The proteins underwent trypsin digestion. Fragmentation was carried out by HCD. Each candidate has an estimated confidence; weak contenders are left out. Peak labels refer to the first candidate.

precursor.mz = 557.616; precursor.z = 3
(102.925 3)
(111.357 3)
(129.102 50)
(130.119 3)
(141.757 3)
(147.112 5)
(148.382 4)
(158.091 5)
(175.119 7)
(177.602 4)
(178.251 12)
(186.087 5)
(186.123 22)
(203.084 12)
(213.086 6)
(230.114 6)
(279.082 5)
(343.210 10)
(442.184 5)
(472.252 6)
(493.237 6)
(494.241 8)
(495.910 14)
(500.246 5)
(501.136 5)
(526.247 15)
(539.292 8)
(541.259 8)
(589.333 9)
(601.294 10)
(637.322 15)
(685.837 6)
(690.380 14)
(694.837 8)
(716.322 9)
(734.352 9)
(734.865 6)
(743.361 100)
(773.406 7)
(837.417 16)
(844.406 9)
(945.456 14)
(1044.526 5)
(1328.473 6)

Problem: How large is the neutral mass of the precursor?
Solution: 1669.826 Da, obtained as 3 × (m/z − 1.00728).

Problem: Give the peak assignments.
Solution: 175.119 is y1 +R, 343.210 is y3 +PA, 472.252 is y4 +E, 601.294 is y5 +E, 716.322 is y6 +D, 844.406 is y7 +K, 945.456 is y8 +T, 1044.526 is y9 +V, 637.322 is y11^2 +TQ, 694.837 is y12^2 +D, 743.361 is y13^2 +P, 495.910 is y13^3, 186.123 is b2 +GK, 158.091 is y1-NH3, 685.837 is y12-H2O^2, 734.352 is y13-H2O^2, 213.086 is int PD, 230.114 is int TQ, 541.259 is int PDTQV

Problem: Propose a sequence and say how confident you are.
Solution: GKPDTQVTKDEEPAR (confidence 0.99)